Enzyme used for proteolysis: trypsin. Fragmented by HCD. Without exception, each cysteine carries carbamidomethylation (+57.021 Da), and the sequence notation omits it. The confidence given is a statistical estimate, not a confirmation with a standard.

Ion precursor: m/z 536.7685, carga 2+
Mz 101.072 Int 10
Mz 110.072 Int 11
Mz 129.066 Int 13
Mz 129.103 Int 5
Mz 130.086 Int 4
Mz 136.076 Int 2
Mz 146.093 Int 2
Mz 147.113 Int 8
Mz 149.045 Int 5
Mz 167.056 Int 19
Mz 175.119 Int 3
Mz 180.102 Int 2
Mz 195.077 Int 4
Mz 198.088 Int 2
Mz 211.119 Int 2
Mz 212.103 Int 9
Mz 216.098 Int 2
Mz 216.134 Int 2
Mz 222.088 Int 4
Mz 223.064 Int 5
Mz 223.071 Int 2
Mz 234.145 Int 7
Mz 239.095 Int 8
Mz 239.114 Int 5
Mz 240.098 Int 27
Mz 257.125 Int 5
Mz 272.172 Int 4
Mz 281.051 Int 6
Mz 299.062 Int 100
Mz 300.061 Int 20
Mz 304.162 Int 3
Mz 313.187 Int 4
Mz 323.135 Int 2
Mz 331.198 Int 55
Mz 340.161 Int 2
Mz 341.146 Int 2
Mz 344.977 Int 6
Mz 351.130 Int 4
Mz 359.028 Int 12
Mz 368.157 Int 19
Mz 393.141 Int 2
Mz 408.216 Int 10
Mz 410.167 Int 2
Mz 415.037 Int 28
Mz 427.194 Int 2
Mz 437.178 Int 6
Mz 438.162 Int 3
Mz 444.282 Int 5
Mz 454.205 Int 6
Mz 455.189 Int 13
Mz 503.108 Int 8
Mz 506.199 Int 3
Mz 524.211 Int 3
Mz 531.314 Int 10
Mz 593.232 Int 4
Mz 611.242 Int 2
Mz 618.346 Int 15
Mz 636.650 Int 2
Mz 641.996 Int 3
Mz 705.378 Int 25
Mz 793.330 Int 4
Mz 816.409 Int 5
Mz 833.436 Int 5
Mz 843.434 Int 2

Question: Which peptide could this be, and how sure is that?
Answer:
1. (pyro)-QQQSSSLPSK: 99%

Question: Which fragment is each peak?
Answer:
| m/z | ion |
|---|---|
| 147.11 | y1 |
| 234.15 | y2 |
| 331.20 | y3 |
| 444.28 | y4 |
| 531.31 | y5 |
| 618.35 | y6 |
| 705.38 | y7 |
| 833.44 | y8 |
| 240.10 | b2 |
| 368.16 | b3 |
| 455.19 | b4 |
| 129.10 | y1-H2O |
| 130.09 | y1-NH3 |
| 216.13 | y2-H2O |
| 313.19 | y3-H2O |
| 816.41 | y8-NH3 |
| 408.22 | y8-H2O++ |
| 222.09 | b2-H2O |
| 223.07 | b2-NH3 |
| 351.13 | b3-NH3 |
| 437.18 | b4-H2O |
| 438.16 | b4-NH3 |
| 524.21 | b5-H2O |
| 611.24 | b6-H2O |
| 212.10 | a2 |
| 340.16 | a3 |
| 427.19 | a4 |
| 198.09 | int. QS-H2O |
| 216.10 | int. QS |
| 257.13 | int. QQ |
| 101.07 | Imm-Q |

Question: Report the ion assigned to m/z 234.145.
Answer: The ion observed at m/z 234.145 is y2. It represents the last 2 residues (SK), charge 1+.